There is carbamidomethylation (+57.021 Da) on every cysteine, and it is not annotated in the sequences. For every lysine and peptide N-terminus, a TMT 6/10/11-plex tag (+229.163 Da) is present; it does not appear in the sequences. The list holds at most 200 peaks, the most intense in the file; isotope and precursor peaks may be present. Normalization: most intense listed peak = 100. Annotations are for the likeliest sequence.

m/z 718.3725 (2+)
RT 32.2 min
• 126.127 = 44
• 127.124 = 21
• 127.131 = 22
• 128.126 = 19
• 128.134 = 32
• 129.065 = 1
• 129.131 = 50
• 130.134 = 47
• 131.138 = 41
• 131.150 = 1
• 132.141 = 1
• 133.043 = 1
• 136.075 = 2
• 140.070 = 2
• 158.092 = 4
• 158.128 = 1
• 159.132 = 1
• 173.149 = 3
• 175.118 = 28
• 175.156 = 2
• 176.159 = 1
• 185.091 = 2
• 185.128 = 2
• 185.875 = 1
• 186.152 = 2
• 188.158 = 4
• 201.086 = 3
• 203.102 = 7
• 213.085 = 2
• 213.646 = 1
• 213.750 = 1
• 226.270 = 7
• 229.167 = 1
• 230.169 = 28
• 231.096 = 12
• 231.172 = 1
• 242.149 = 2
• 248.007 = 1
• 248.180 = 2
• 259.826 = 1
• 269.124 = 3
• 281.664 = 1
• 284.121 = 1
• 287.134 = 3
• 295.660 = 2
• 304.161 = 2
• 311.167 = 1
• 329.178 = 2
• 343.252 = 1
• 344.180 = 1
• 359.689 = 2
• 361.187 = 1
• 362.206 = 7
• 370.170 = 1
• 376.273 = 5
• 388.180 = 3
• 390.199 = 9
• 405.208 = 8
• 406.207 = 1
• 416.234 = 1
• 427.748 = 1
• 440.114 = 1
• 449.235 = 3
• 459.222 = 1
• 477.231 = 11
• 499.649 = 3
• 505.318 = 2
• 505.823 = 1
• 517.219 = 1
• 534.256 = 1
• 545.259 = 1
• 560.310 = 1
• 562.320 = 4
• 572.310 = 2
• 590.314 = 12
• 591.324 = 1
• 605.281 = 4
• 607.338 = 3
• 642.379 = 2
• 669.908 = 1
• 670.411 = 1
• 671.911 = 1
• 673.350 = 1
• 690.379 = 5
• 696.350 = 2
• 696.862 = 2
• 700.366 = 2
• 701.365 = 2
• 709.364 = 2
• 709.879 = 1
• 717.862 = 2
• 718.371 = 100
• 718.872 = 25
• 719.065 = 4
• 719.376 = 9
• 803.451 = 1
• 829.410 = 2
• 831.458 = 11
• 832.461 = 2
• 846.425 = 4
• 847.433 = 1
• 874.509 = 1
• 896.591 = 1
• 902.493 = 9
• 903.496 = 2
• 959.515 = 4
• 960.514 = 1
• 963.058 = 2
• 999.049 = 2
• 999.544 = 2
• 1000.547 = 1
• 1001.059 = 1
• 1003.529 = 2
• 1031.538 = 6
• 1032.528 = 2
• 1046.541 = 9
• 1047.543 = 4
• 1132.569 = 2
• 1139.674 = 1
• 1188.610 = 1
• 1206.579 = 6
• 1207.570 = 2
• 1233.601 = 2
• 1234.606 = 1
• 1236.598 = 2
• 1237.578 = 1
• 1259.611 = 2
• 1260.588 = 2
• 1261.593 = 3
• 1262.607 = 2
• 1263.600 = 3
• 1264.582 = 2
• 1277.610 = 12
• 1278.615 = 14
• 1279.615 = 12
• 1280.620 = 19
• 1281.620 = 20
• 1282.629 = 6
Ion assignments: 175.12 = y1 +R, 304.16 = y2 +E, 405.21 = y3 +T, 534.26 = y4 +E, 605.28 = y5 +A, 359.69 = y6++ +L, 846.43 = y7 +Q, 959.52 = y8 +L, 1046.54 = y9 +S, 390.20 = b1 +C, 477.23 = b2 +S, 590.31 = b3 +L, 831.46 = b5 +QL, 902.49 = b6 +A, 1031.54 = b7 +E, 1132.57 = b8 +T, 158.09 = y1-NH3, 287.13 = y2-NH3, 388.18 = y3-NH3, 517.22 = y4-NH3, 829.41 = y7-NH3, 459.22 = b2-H2O, 572.31 = b3-H2O, 700.37 = b4-H2O, 362.21 = a1, 449.24 = a2, 562.32 = a3, 709.36 = p-H2O++, 718.37 = p++, 311.17 = internal-SLQ-H2O, 329.18 = internal-SLQ, 133.04 = imm. C(cam), 230.17 = intact tag, 126.13 = tag reporter, 127.12 = tag reporter, 127.13 = tag reporter, 128.13 = tag reporter, 128.13 = tag reporter, 129.13 = tag reporter, 130.13 = tag reporter, 131.14 = tag reporter, 131.15 = tag reporter, 132.14 = tag reporter isotope, 231.17 = intact tag isotope, 701.37 = b4-H2O isotope, 718.87 = p++ isotope, 719.38 = p++ 2nd isotope, 832.46 = b5 isotope, 847.43 = y7 isotope, 903.50 = b6 isotope, 960.51 = y8 isotope, 1047.54 = y9 isotope
Proposed peptides:
* CSLQLAETER, confident
Modified residues: only the fixed ones | Chemical formula: C56[13C]4H103N16[15N]O21S | Intensity explained: 71% | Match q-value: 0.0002 | Neutral mass: 1434.730 Da

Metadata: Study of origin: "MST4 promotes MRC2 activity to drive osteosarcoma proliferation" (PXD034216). Sample from Homo sapiens. Recorded for this sample: strain: SaOS-2; material: osteosarcoma cells; tmt mix: MST4 overexpression and empty vector control, three replicates each. The protease here was trypsin. Instrument and fragmentation method: Orbitrap Fusion, HCD.